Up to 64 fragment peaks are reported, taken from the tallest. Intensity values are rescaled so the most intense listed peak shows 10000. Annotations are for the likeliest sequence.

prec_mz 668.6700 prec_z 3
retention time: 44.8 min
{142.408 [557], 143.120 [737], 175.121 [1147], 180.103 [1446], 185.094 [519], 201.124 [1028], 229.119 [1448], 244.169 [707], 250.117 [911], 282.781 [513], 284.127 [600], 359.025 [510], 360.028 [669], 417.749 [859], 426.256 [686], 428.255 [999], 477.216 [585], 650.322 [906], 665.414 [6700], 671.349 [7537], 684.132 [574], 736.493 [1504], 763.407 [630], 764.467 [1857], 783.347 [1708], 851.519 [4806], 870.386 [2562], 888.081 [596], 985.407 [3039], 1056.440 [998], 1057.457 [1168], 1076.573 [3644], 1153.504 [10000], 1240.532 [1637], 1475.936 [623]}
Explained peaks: 175.121 (y1 +R), 783.347 (y6), 870.386 (y7 +S), 985.407 (y8 +D), 1056.440 (y9 +A), 1153.504 (y10 +P), 1240.532 (y11 +S), 665.414 (b5), 764.467 (b6 +V), 851.519 (b7 +S), 426.256 (b7++), 417.749 (b7-NH3++), 143.120 (a1), 185.094 (internal-SP), 284.127 (internal-PAD)
Assignment: [+57.0215]-LRLPQVSPADSGEYVC[+57.0215]R
Confidence: 70%
Neutral mass: 2002.988 Da

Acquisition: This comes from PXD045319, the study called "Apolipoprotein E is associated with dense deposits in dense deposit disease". The sample was sourced from Homo sapiens. Sample details: material: laser-microdissected glomeruli (FFPE kidney biopsy); clinical group: dense deposit disease. Digestion: trypsin.